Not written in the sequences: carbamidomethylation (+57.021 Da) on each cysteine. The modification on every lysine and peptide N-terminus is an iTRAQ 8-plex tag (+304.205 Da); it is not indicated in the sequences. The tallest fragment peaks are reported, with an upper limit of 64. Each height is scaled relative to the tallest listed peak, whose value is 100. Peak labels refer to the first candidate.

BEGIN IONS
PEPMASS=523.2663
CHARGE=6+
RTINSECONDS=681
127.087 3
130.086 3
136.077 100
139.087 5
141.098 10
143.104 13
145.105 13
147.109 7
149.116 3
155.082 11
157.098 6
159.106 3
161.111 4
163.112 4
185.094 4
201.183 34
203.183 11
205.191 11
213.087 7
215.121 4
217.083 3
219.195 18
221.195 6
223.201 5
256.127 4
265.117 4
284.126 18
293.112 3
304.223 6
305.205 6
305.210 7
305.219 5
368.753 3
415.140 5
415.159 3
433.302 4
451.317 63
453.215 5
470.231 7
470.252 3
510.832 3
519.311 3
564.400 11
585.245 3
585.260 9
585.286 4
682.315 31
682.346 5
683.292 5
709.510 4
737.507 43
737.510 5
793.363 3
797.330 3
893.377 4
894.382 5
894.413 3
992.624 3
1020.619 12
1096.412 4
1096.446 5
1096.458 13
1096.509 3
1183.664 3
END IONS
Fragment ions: 136.077 immonium Y, 451.317 y1, 682.315 int PSERPD, 284.126 int PGE, 1020.619 b4, 564.400 y2, 305.210 cleaved tag, 737.510 b1, 709.510 a1
Candidates: {"KPGEYEPSERPDPDSDYIK": "60%", "another sequence or form": "40%"}

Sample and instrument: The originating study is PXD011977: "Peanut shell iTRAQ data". Sample source (organism): Arachis hypogaea. Recorded for this sample: run type: fraction series; material: shell; extract: high-pH reversed-phase peptide fraction; itraq channels: mixed treatment conditions. Protease for the digest: trypsin. Spectra from TripleTOF 5600.